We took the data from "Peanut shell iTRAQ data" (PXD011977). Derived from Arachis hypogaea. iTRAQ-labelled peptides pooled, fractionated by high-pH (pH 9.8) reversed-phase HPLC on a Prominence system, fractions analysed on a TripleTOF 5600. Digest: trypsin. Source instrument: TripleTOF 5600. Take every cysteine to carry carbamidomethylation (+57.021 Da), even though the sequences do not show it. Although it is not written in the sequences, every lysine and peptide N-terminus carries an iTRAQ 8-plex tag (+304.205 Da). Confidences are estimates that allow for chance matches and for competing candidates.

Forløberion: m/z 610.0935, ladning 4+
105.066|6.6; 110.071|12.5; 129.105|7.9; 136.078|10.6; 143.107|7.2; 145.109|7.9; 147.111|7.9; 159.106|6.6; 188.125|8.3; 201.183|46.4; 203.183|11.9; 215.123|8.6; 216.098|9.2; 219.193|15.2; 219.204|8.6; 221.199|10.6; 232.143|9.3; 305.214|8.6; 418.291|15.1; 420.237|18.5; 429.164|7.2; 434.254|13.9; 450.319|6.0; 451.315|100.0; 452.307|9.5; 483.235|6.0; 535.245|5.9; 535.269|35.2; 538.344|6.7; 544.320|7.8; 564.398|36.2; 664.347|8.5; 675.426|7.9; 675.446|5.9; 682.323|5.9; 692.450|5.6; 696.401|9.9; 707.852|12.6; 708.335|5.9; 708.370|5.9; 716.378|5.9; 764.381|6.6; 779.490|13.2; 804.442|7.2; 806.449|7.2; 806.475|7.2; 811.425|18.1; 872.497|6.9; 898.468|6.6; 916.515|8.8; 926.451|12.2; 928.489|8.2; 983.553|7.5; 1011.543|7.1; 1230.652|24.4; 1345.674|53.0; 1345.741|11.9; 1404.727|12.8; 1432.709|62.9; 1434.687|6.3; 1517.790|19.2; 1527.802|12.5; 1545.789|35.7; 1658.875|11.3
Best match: DDLRLPTDDSLLSQIK
Confidence: confident
Other candidates: n/a
Mods: only the fixed ones
Formula: C92[13C]14H181N27[15N]2O35
Precursor mass error: -9.7 ppm
Backbone bonds with an ion: 11 of 15
Taxon: Arachis hypogaea
Residues whose order the peaks leave open: L3-R4, L5-D8
Fragment matches: 216.098 internal SQ, 420.237 b1, 451.315 y1, 535.269 b2, 564.398 y2, 664.347 b9-H2O^2, 675.426 y3-NH3, 692.450 y3, 707.852 b10-H2O^2, 708.335 b10-NH3^2, 779.490 y4, 804.442 b4, 928.489 b14-H2O^2, 1230.652 b8, 1345.674 b9, 1432.709 b10, 1517.790 a11, 1527.802 b11-H2O, 1545.789 b11, 1658.875 b12